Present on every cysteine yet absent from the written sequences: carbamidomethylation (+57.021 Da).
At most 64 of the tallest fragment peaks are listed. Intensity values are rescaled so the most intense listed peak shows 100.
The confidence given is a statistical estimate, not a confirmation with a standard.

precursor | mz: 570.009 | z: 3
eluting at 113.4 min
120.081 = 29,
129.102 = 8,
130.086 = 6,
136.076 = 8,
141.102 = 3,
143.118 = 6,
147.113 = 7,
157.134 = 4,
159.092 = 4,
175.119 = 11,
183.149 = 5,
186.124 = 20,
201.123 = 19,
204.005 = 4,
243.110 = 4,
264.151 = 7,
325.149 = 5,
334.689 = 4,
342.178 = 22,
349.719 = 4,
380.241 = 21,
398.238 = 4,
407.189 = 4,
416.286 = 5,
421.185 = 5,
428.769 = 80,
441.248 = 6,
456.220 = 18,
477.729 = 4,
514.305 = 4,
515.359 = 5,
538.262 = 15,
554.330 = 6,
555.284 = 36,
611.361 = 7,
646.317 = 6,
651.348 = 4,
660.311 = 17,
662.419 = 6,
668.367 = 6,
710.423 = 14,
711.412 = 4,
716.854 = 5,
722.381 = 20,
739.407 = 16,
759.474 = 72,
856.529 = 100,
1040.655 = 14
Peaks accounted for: 147.113 (y1+ +K), 416.286 (y4+ +LGV), 515.359 (y5+ +V), 662.419 (y6+ +F), 759.474 (y7+ +P), 380.241 (y7++), 856.529 (y8+ +P), 428.769 (y8++), 1040.655 (y10+ +AL), 342.178 (b3+ +NVQ), 456.220 (b4+ +N), 555.284 (b5+ +V), 668.367 (b6+ +I), 739.407 (b7+ +A), 129.102 (y1-H2O+), 130.086 (y1-NH3+), 325.149 (b3-NH3+), 538.262 (b5-NH3+), 651.348 (b6-NH3+), 722.381 (b7-NH3+), 186.124 (a2+), 711.412 (a7+), 243.110 (int(QN)), 398.238 (int(NVIA)), 441.248 (int(VQNV)), 514.305 (int(PFVLG)), 554.330 (int(PPFVL)), 120.081 (imm F)
Peptide: NVQNVIALPPFVLGVK, 99%
PTMs: none | Molecular formula: C81H134N20O20 | Monoisotopic mass: 1707.0083 Da | Intensity explained: 80% | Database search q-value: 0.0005 | Observed mass: 1707.005 Da

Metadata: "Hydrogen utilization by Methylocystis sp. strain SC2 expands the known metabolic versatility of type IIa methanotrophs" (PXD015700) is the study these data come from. Biological source: Methylocystis hydrogenophila. Experimental condition: strain: SC2; material: cells. Proteins were digested with trypsin. Spectrometer: Q Exactive.